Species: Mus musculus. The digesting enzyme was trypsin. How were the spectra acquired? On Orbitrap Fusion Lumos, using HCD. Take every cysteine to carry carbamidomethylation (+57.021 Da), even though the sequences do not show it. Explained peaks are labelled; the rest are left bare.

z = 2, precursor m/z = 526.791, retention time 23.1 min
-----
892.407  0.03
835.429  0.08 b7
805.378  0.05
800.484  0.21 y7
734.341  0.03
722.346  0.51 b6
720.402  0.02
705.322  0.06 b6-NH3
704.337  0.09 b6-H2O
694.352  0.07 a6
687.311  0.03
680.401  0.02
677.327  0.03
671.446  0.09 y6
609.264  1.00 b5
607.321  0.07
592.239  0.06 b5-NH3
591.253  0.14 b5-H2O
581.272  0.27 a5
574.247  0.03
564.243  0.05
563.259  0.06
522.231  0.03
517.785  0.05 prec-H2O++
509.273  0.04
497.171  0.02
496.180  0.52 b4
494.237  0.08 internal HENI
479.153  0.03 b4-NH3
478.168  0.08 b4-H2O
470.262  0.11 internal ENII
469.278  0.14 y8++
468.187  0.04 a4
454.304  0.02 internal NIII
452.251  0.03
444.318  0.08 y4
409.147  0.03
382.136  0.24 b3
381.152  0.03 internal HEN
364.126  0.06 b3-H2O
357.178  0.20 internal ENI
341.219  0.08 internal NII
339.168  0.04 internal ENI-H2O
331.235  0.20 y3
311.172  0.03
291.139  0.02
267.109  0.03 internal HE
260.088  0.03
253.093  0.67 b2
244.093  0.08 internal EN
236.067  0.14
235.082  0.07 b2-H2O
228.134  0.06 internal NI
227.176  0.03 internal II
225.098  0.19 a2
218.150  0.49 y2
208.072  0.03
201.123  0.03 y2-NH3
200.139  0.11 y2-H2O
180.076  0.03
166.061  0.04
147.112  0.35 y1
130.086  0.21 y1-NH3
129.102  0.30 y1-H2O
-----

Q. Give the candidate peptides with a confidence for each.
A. DHENIIIAK
Confidence: high